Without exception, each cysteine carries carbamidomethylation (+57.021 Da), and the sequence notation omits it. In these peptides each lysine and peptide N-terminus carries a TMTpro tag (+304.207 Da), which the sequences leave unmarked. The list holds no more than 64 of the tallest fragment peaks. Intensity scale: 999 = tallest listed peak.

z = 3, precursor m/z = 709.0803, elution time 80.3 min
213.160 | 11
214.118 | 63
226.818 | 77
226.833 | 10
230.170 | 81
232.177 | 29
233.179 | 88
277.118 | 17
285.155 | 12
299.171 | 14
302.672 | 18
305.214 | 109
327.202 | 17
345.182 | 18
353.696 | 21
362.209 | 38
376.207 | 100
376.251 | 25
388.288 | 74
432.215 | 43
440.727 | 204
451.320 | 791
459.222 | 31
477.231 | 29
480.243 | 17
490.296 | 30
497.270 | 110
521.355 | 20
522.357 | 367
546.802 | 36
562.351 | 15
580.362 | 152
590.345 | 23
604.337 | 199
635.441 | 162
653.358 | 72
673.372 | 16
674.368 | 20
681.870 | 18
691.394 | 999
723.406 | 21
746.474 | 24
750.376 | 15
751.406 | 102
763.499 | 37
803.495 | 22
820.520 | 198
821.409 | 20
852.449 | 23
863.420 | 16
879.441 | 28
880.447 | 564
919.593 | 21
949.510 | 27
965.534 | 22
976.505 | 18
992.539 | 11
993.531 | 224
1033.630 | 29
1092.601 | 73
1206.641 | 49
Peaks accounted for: 451.320 is y1 +K | 522.357 is y2 +A | 635.441 is y3 +L | 763.499 is y4 +Q | 820.520 is y5 +G | 919.593 is y6 +V | 1033.630 is y7 +N | 376.251 is b1 +A | 490.296 is b2 +N | 604.337 is b3 +N | 751.406 is b4 +F | 880.447 is b5 +E | 993.531 is b6 +I | 1092.601 is b7 +V | 1206.641 is b8 +N | 746.474 is y4-NH3 | 803.495 is y5-NH3 | 863.420 is b5-NH3 | 976.505 is b6-NH3 | 723.406 is a4 | 852.449 is a5 | 965.534 is a6 | 213.160 is internal IV | 214.118 is internal VN | 277.118 is internal FE | 285.155 is internal VGQ | 299.171 is internal GQL | 327.202 is internal IVN | 305.214 is cleaved tag
Rank 1: ANNFEIVNVGQLAK - 0.99
Theoretical neutral mass: 2124.2188 Da; Error: +0.1 ppm; Explained intensity: 57%; Bond coverage: 13 of 13; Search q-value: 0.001; Specificity: one end was not made by the enzyme; Stretches of unproven order: none

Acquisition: Digestion protease: trypsin. Instrument | Orbitrap Fusion Lumos.